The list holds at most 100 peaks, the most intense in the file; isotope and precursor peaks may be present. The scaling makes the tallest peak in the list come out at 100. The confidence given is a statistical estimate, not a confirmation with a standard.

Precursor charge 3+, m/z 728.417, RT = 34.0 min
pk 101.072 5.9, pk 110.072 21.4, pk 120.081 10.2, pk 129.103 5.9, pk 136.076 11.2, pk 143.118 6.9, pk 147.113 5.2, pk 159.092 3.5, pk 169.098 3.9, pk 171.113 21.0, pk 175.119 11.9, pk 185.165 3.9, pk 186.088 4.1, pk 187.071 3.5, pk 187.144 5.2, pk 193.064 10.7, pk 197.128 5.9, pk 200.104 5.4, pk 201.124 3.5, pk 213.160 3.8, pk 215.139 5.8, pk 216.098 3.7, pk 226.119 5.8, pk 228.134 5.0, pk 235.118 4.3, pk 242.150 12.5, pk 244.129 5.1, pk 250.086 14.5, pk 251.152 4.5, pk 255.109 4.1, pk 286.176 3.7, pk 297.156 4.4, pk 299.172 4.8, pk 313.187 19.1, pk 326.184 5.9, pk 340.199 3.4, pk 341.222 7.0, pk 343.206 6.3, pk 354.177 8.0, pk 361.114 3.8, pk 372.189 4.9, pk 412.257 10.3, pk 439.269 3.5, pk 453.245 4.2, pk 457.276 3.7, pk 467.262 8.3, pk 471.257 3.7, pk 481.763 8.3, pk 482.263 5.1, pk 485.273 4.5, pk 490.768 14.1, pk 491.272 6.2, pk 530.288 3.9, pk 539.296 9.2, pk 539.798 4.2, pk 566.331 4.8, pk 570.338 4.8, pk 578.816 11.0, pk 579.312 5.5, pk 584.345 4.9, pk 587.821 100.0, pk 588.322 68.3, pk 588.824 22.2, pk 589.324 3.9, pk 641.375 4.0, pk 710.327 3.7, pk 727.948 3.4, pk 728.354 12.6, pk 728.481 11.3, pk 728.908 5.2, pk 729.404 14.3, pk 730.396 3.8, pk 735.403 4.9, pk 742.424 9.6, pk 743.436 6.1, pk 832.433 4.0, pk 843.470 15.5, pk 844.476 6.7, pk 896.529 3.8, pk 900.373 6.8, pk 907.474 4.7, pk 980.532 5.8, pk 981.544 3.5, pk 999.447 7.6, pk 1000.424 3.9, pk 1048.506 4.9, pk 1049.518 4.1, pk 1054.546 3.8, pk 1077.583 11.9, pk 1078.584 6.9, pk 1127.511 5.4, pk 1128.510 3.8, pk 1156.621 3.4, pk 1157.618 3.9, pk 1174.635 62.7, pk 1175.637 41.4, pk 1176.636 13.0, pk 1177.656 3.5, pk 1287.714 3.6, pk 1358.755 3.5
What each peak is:
| m/z | ion |
|---|---|
| 175.119 | y1 |
| 343.206 | y3 |
| 570.338 | y6 |
| 641.375 | y7 |
| 742.424 | y8 |
| 843.470 | y9 |
| 980.532 | y10 |
| 490.768 | y10++ |
| 1077.583 | y11 |
| 539.296 | y11++ |
| 1174.635 | y12 |
| 587.821 | y12++ |
| 1287.714 | y13 |
| 1358.755 | y14 |
| 171.113 | b2 |
| 242.150 | b3 |
| 299.172 | b4 |
| 485.273 | b6 |
| 584.345 | b7 |
| 896.529 | b10 |
| 326.184 | y3-NH3 |
| 481.763 | y10-H2O++ |
| 530.288 | y11-H2O++ |
| 1156.621 | y12-H2O |
| 1157.618 | y12-NH3 |
| 578.816 | y12-H2O++ |
| 735.403 | y15-NH3++ |
| 467.262 | b6-H2O |
| 566.331 | b7-H2O |
| 143.118 | a2 |
| 457.276 | a6 |
| 169.098 | internal PA |
| 185.165 | internal VL-CO |
| 186.088 | internal GAG |
| 197.128 | internal VP |
| 200.104 | internal QA |
| 213.160 | internal VL |
| 216.098 | internal AGS |
| 226.119 | internal GSV-H2O |
| 228.134 | internal AGV |
| 235.118 | internal PH |
| 244.129 | internal GSV |
| 286.176 | internal SVV |
| 313.187 | internal LQA |
| 341.222 | internal VLQ |
| 412.257 | internal VLQA |
| 101.072 | imm Q |
| 110.072 | imm H |
| 482.263 | y10-H2O++ isotope |
| 491.272 | y10++ isotope |
| 539.798 | y11++ isotope |
| 579.312 | y12-H2O++ isotope |
| 588.322 | y12++ isotope |
| 588.824 | y12++ 2nd isotope |
| 589.324 | y12++ 3rd isotope |
| 844.476 | y9 isotope |
| 981.544 | y10 isotope |
| 1078.584 | y11 isotope |
| 1175.637 | y12 isotope |
| 1176.636 | y12 2nd isotope |
Possible identities: {"IGAGSVVLQAIPPHTTAAGVPAR": "almost certain"}
Modified residues: none
Elemental formula: C97H163N29O28
Neutral mass: 2182.229 Da

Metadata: Digest: trypsin. These spectra were measured on Q Exactive.